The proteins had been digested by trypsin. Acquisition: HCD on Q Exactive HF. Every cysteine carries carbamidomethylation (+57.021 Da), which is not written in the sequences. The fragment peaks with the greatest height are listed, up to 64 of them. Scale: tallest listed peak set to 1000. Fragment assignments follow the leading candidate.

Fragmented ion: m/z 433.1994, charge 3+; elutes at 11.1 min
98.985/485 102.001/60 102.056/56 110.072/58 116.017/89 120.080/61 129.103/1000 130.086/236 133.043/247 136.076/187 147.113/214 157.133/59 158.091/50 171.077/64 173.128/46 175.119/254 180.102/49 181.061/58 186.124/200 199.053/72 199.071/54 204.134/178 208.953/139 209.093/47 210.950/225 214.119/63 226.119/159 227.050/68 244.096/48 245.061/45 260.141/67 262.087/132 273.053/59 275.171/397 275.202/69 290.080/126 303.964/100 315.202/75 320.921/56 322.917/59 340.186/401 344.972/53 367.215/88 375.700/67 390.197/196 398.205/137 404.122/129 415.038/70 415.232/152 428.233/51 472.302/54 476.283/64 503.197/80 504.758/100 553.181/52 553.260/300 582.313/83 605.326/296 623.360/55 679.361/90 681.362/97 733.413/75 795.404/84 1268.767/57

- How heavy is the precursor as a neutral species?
  A neutral mass of 1296.576 Da follows from (m/z − 1.00728) × 3.

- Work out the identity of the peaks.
  y1-H2O = 129.103, y3 = 275.171, y5 = 553.260, a1 = 133.043, y1-NH3 = 130.086, y1 = 147.113, y2-H2O = 186.124, y4 = 390.197, Y immonium = 136.076, y2 = 204.134, y7^2 = 398.205, a2 = 262.087, b3 = 404.122, b2 = 290.080, y9^2 = 504.758, y6 = 681.362, y7 = 795.404, b4 = 503.197, E immonium = 102.056

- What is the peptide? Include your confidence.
  CENVNKYDAGK (0.99)